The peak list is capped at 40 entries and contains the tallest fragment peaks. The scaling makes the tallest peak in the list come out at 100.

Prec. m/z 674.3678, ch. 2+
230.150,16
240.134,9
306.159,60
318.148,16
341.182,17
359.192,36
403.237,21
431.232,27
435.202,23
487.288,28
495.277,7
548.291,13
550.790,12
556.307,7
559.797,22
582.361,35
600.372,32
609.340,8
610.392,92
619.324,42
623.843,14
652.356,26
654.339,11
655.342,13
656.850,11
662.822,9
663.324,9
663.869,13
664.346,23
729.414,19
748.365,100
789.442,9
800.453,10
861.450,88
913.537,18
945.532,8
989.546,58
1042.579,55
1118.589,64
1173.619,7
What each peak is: y6 (748.365) | y7 (861.450) | y9 (1118.589) | y2 (306.159) | y8 (989.546) | b9 (1042.579) | y5 (619.324) | b3 (359.192) | b5-18 (582.361) | b5 (600.372) | b4 (487.288) | y7^2+ (431.232) | y3 (435.202) | y9^2+ (559.797) | b6 (729.414) | b8 (913.537) | b3-18 (341.182) | b2 (230.150) | y10^2+ (623.843) | y4 (548.291) | y9-18^2+ (550.790) | b7 (800.453) | y8^2+ (495.277) | b10 (1173.619)
Peptide call: TKEKIEAIQ[Deamidated]MR (high)
Mods: deamidation on Q9
Precursor mass error: -1.3 ppm
Explained intensity: 74%
Bonds covered: 10 of 10
Precursor neutral mass: 1346.721 Da
Order not shown by the fragments: none

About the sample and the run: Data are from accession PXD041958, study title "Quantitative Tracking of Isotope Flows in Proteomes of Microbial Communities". Conditions of this sample: organism: acid mine drainage microbial community; material: biofilm; time: time point 0; setting: laboratory bioreactor, 40 °C, aerobic. Protein digestion was performed with trypsin. The mass spectrometer used was LTQ Orbitrap Velos, with CID as the fragmentation method.